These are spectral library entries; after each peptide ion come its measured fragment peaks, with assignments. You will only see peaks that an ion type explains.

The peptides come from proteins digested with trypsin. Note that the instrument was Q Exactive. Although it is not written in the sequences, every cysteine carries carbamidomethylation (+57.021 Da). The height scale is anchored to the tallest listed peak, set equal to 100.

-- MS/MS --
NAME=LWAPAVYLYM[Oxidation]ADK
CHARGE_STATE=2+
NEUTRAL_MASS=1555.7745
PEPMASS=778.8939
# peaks
159.092, 24 "W immonium";
169.097, 62 "AP internal";
240.135, 12 "APA internal";
262.141, 6 "y2";
268.166, 37 "PAV internal";
272.176, 87 "a2";
300.172, 100 "b2";
371.208, 13 "b3";
416.212, 8 "y4-CH4SO";
431.232, 21 "PAVY internal";
480.212, 8 "y4";
544.318, 10 "PAVYL internal";
643.280, 21 "y5";
756.362, 24 "y6";
855.428, 26 "y7-CH4SO";
919.429, 43 "y7";
1018.489, 33 "y8";
1186.579, 46 "y10";
1193.616, 11 "y11-CH4SO"
Estimated probability: 99%

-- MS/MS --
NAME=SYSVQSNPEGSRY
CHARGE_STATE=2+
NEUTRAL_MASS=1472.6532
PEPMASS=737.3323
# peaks
136.075, 17 "Y immonium";
159.113, 23 "SV-CO internal";
187.107, 22 "SV internal";
216.099, 4 "QS internal";
223.108, 100 "a2";
228.134, 4 "VQ internal";
251.102, 53 "b2";
312.130, 3 "QSN-H2O internal";
315.165, 14 "SVQ internal";
320.124, 64 "b3-H2O";
330.140, 4 "QSN internal";
338.135, 35 "b3";
419.192, 25 "b4-H2O";
437.202, 4 "b4";
482.236, 25 "y4";
510.230, 4 "y9-H2O 2+";
547.254, 4 "b5-H2O";
611.277, 5 "y5";
691.303, 4 "y6-NH3";
708.330, 90 "y6";
822.373, 24 "y7";
909.407, 70 "y8";
1020.435, 15 "y9-NH3";
1037.467, 65 "y9";
1136.529, 14 "y10";
1223.569, 29 "y11"
Estimated probability: 99%